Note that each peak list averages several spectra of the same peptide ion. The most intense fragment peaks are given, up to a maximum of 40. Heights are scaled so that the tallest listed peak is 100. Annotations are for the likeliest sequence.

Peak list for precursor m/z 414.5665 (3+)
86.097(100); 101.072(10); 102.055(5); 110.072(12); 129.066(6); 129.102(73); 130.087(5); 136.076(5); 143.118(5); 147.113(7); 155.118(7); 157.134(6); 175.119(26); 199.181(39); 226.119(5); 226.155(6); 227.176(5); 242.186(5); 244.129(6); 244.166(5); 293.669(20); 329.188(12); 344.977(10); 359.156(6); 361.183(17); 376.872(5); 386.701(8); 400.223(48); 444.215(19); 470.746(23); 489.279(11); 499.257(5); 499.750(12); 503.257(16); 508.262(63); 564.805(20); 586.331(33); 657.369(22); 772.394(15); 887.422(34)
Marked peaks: 175.12 -> y1 +R, 361.18 -> y3 +GE, 489.28 -> y4 +K, 586.33 -> y5 +P, 293.67 -> y5++, 657.37 -> y6 +A, 329.19 -> y6++, 772.39 -> y7 +D, 386.70 -> y7++, 887.42 -> y8 +D, 444.22 -> y8++, 508.26 -> y9++ +K, 564.81 -> y10++ +L, 376.87 -> y10+++, 227.18 -> b2 +LL, 499.26 -> y9-H2O++, 499.75 -> y9-NH3++, 199.18 -> a2, 226.16 -> PK internal, 242.19 -> LK internal, 244.13 -> KD internal, 359.16 -> KDD internal, 86.10 -> Imm-L/I, 102.06 -> Imm-E
Peptide call: LLKDDAPKGER (99%)
Intensity explained: 67%
Bond coverage: 9 of 10
Protein match: L-cystine transporter TcyP (tcyP, P77529)
Location: 204-214
Stretches of unproven order: G9-E10

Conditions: Sample: Escherichia coli. Fragmentation | HCD.